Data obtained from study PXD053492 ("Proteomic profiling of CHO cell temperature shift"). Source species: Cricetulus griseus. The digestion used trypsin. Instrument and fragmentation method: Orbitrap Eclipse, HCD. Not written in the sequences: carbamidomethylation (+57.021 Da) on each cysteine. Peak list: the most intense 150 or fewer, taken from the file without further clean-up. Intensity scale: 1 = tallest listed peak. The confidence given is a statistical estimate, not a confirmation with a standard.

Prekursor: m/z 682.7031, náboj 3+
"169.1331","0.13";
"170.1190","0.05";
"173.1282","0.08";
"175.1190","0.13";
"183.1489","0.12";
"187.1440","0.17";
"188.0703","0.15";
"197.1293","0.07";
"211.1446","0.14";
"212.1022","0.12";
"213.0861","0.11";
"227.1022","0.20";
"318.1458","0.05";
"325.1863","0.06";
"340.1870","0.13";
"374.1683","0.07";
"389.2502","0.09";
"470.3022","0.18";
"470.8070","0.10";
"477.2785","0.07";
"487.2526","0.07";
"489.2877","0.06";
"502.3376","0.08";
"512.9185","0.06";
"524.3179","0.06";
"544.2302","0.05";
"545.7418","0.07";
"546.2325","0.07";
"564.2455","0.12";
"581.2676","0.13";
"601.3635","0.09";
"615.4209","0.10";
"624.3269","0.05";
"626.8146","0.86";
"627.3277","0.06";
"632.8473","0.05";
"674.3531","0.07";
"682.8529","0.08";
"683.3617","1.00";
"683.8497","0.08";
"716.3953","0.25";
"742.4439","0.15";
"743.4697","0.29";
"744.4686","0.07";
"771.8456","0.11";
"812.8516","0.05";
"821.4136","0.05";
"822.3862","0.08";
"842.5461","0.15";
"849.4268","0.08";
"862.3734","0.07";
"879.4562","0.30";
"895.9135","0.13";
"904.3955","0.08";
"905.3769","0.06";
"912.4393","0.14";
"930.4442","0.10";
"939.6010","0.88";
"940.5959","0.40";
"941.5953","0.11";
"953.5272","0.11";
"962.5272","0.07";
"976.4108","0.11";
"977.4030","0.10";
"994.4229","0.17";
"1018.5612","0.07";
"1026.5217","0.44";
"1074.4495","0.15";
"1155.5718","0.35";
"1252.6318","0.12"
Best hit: QHDLSPDSNLPVQLLTIR [near certain]
Molecular formula: C89H148N26O29 | Calculated monoisotopic mass: 2045.0906 Da | Explained intensity: 31% | Backbone bonds with an ion: 9 of 17 | Observed mass: 2045.087 Da
Assignments:
y1 +R 175.1190
y3 +TI 389.2502
y4 +L 502.3376
y5 +L 615.4209
y6 +Q 743.4697
y7 +V 842.5461
y8 +P 939.6010
y8^2 470.3022
b5 581.2676
b9 994.4229
b5-NH3 564.2455
b8-H2O 862.3734
b9-H2O 976.4108
b10-NH3^2 545.7418
int(NLP) 325.1863
y8^2+i 470.8070
y6+i 744.4686
y8+i 940.5959
y8+2i 941.5953